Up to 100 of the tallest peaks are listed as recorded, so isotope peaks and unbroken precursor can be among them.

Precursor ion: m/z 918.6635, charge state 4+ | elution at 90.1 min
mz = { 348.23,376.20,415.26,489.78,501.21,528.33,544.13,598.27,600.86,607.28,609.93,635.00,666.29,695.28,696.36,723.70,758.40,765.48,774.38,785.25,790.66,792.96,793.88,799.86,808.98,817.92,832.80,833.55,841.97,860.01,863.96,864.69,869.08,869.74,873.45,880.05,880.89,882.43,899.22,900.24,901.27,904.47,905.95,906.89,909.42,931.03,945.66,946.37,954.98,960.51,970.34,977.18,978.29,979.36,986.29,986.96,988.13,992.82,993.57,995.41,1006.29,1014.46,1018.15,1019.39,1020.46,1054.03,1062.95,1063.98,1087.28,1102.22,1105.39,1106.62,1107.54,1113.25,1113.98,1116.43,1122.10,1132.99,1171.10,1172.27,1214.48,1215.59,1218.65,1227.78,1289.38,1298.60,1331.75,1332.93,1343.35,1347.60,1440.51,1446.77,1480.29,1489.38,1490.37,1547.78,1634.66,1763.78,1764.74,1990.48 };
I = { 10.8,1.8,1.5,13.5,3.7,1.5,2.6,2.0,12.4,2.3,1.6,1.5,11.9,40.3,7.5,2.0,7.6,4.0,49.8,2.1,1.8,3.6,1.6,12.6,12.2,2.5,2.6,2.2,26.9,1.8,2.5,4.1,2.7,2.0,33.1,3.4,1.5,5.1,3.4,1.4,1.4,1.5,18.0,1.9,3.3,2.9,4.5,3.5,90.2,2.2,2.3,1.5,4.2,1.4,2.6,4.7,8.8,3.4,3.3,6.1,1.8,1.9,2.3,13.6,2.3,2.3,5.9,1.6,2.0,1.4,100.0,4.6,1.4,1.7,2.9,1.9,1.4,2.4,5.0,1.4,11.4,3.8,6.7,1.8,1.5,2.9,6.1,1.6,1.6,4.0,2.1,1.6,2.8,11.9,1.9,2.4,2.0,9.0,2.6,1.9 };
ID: [TMT6plex]-DPDSNPYSLLDTSEPEPPVDS[Phospho]EPGEPPPASAR - confident, 99%
Calculated monoisotopic mass: 3670.6403 Da
Mass error: -4.2 ppm
Share of listed intensity explained: 66%
Backbone bonds with an ion: 12 of 31
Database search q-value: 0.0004
Source protein: RNA-binding protein FXR2 (FXR2, P51116)
Protein's organism: Homo sapiens
Order not fixed by the main ion series: D1-N5, P6-S8, D11-T12, P15-E16, P17-E22, P23-E25, P28-R32
Ions assigned: 501.21 = y5+; 598.27 = y6+; 695.28 = y7+; 348.23 = y7++; 489.78 = y10++; 841.97 = y16++; 954.98 = y18++; 1019.39 = y19++; 1062.95 = y20++; 1171.10 = y22++; 758.40 = b5+; 1105.39 = b8+; 1218.65 = b9+; 1331.75 = b10+; 666.29 = b10++; 1547.78 = b12+; 774.38 = b12++; 1763.78 = b14+; 995.41 = b16++; 1489.38 = b25++; 960.51 = y10-H2O+; 792.96 = y16-H3PO4++; 905.95 = y18-H3PO4++; 1054.03 = y20-H2O++; 1298.60 = b22-H3PO4++; 1480.29 = b25-H2O++; 696.36 = y7+ M+1; 1332.93 = b10+ M+1; 1764.74 = b14+ M+1

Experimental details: Sample origin: Homo sapiens. Nuclear/cytosolic fractionation; LysC/trypsin digestion, TMT labelling and pooling, Fe-NTA phosphopeptide enrichment, high-pH reversed-phase fractionation (6 fractions); nanoLC on Accucore150 C18, Orbitrap Fusion Lumos, SPS-MS3 TMT. Sample details: strain: HEK293T; material: cells; extract: phosphopeptide enrichment (Fe-NTA); fraction: 3. Peptides were produced with trypsin as the protease. Recorded with CID fragmentation (instrument: Orbitrap Fusion Lumos). Expect fragment mass errors of up to 0.5 m/z.